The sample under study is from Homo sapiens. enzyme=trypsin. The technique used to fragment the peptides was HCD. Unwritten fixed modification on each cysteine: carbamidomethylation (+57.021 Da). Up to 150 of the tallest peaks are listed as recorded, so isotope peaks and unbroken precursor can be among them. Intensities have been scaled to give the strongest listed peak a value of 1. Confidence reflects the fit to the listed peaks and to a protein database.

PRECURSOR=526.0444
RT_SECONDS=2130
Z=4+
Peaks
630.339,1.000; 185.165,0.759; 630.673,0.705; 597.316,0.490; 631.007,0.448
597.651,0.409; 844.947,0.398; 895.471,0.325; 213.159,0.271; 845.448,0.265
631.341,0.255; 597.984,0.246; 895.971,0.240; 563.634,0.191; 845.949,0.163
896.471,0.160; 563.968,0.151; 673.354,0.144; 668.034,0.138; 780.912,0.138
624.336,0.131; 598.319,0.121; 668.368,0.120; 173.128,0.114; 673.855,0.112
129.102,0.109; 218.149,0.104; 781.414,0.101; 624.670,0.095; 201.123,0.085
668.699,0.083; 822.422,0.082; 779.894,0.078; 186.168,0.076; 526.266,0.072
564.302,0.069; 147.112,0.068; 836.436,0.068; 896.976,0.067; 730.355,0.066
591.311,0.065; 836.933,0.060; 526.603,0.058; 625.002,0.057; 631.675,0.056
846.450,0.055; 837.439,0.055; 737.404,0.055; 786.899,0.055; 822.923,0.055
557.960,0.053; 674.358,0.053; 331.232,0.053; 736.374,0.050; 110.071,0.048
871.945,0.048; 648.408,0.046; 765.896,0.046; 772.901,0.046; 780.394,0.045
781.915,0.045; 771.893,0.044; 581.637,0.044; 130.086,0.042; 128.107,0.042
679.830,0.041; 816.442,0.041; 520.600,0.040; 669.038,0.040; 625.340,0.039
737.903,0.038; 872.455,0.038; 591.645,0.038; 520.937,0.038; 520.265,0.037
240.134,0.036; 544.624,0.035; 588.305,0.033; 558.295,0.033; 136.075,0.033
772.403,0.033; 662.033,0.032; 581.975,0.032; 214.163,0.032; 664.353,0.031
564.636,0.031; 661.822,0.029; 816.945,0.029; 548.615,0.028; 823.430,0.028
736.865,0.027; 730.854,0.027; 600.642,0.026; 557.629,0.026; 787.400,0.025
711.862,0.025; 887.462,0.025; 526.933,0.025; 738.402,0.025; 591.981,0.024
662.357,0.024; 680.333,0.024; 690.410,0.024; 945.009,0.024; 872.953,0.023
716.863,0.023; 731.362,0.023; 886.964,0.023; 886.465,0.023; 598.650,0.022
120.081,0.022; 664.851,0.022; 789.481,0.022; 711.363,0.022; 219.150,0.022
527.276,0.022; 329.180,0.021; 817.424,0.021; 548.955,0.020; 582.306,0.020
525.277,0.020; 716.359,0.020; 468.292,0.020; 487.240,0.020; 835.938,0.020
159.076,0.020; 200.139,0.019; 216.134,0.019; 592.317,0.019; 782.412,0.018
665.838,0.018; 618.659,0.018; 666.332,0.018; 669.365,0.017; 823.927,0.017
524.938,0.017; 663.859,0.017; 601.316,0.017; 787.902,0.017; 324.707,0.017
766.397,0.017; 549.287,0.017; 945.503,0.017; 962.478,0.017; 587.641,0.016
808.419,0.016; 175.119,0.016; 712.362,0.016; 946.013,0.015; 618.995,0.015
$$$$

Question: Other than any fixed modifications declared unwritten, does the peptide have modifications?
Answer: No modifications to list.

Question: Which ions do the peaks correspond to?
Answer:
mz,ion
147.112,y1 +K
218.149,y2 +A
331.232,y3 +L
468.292,y4 +H
962.478,y8
588.305,y10 2+ +GR
673.354,y12 2+ +GI
737.404,y13 2+ +K
780.912,y14 2+ +S
816.442,y15 2+ +A
544.624,y15 3+
844.947,y16 2+ +G
563.634,y16 3+
895.471,y17 2+ +T
597.316,y17 3+
945.009,y18 2+ +V
630.339,y18 3+
668.034,y19 3+ +I
213.159,b2 +VI
129.102,y1-H2O
130.086,y1-NH3
200.139,y2-H2O
201.123,y2-NH3
664.353,y12-H2O 2+
835.938,y16-H2O 2+
836.436,y16-NH3 2+
886.465,y17-H2O 2+
185.165,a2
159.076,internal TG
216.134,internal SK
329.180,internal VTGA
110.071,H immonium
136.075,Y immonium
186.168,a2 M+1
214.163,b2 M+1
563.968,y16 3+ M+1
564.302,y16 3+ M+2
564.636,y16 3+ M+3
597.651,y17 3+ M+1
597.984,y17 3+ M+2
598.319,y17 3+ M+3
630.673,y18 3+ M+1
631.007,y18 3+ M+2
631.341,y18 3+ M+3
664.851,y12-H2O 2+ M+1
668.368,y19 3+ M+1
668.699,y19 3+ M+2
669.038,y19 3+ M+3
673.855,y12 2+ M+1
674.358,y12 2+ M+2
737.903,y13 2+ M+1
738.402,y13 2+ M+2
781.414,y14 2+ M+1
781.915,y14 2+ M+2
782.412,y14 2+ M+3
816.945,y15 2+ M+1
836.933,y16-NH3 2+ M+1
837.439,y16-NH3 2+ M+2
845.448,y16 2+ M+1
845.949,y16 2+ M+2
846.450,y16 2+ M+3
886.964,y17-H2O 2+ M+1
887.462,y17-H2O 2+ M+2
895.971,y17 2+ M+1
896.471,y17 2+ M+2
896.976,y17 2+ M+3
945.503,y18 2+ M+1
946.013,y18 2+ M+2

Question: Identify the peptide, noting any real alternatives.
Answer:
1. VIVTGASKGIGREMAYHLAK (99%)

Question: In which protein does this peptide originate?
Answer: 11-beta-hydroxysteroid dehydrogenase 1 (HSD11B1, P28845), residues 37 to 56.

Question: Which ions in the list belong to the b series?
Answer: b2.

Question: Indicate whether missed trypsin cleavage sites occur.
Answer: 2; cleavage was missed after K8 and R12.

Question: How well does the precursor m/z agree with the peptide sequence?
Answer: From the calculated m/z, 526.0451, an error of -1.4 ppm follows.